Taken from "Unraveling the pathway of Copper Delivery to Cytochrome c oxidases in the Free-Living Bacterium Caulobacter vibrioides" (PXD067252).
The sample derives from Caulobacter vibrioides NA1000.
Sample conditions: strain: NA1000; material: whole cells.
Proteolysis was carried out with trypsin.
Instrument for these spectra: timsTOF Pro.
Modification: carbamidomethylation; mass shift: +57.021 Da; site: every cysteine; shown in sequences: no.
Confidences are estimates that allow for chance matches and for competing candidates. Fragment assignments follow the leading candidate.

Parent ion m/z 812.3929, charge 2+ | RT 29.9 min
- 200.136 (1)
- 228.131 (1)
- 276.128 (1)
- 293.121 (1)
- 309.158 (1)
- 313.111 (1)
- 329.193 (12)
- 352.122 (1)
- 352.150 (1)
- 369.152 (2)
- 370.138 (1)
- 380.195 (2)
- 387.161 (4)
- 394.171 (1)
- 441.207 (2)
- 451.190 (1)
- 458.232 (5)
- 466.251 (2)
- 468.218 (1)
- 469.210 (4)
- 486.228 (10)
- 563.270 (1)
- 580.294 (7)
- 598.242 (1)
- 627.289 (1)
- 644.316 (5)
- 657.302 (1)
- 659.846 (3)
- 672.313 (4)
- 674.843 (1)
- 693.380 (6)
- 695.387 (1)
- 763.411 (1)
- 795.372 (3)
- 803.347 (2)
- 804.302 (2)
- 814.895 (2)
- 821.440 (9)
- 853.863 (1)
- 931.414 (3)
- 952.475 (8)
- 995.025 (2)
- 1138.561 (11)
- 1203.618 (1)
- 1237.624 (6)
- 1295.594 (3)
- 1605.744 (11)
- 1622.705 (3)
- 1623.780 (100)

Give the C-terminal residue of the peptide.
Arginine (R).

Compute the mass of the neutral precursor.
Result 1622.771 Da; calc: (m/z − 1.00728) × 2.

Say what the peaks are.
ion	m/z
y3	329.19
y4	466.25
y5	580.29
y6	693.38
y7	821.44
y8	952.48
y9	1138.56
y10	1237.62
b5	387.16
b6	486.23
b7	672.31
b8	803.35
b9	931.41
b12	1295.59
y5-17	563.27
y11-17(2+)	674.84
b5-18	369.15
b5-17	370.14
b6-18	468.22
b6-17	469.21
a6	458.23
a7	644.32
p	1623.78

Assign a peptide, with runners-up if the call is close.
SGGGQVWMQINHPGR
Est. probability: 99%
Close rivals: none